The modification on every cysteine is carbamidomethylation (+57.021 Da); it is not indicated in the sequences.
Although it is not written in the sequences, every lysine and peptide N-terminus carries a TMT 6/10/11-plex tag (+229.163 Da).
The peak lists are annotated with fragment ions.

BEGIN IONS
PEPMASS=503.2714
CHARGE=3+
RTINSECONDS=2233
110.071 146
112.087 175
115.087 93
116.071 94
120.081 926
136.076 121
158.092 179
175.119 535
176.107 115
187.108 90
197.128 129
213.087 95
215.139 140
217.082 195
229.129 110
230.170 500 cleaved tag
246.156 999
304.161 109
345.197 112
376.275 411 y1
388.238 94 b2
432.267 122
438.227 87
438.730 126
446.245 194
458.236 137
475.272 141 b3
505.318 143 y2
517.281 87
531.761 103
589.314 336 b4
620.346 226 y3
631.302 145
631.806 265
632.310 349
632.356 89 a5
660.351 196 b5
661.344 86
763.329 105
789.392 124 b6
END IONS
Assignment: ASSNAEVDEK (confident, 99%)
PTMs: only the fixed ones
Mass error: -0.5 ppm
Protein match: E1 ubiquitin-activating enzyme (Uba1, Q8T0L3)
Position in protein: 510-519
Protein's organism: Drosophila melanogaster

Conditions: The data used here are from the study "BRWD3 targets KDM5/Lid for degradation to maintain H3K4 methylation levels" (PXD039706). The sample originates from Drosophila melanogaster. The digestion used trypsin. Recorded with HCD fragmentation (instrument: Orbitrap Fusion).